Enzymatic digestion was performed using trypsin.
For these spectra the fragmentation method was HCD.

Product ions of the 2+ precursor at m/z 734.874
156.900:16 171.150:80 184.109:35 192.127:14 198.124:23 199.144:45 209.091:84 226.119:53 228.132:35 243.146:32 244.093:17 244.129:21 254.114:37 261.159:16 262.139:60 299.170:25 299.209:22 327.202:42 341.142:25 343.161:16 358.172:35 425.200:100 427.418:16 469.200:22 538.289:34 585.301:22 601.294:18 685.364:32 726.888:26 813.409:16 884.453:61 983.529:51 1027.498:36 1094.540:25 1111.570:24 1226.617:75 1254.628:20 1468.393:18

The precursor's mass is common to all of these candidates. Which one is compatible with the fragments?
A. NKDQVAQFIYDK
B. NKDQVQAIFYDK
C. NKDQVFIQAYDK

Selected: A, NKDQVAQFIYDK.

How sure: secure
Matched peaks: [(425.200, "y(3)"), (1226.617, "y(10)"), (884.453, "y(7)"), (262.139, "y(2)"), (226.119, "b(2)-NH3"), (983.529, "y(8)"), (358.172, "b(3)"), (538.289, "y(4)"), (243.146, "b(2)"), (685.364, "y(5)"), (1094.540, "y(9)-NH3"), (341.142, "b(3)-NH3"), (299.170, "QVA internal"), (1111.570, "y(9)"), (469.200, "b(4)-NH3"), (585.301, "b(5)"), (244.129, "y(2)-H2O"), (244.093, "DQ internal"), (261.159, "FI internal"), (813.409, "y(6)"), (343.161, "DQV internal")]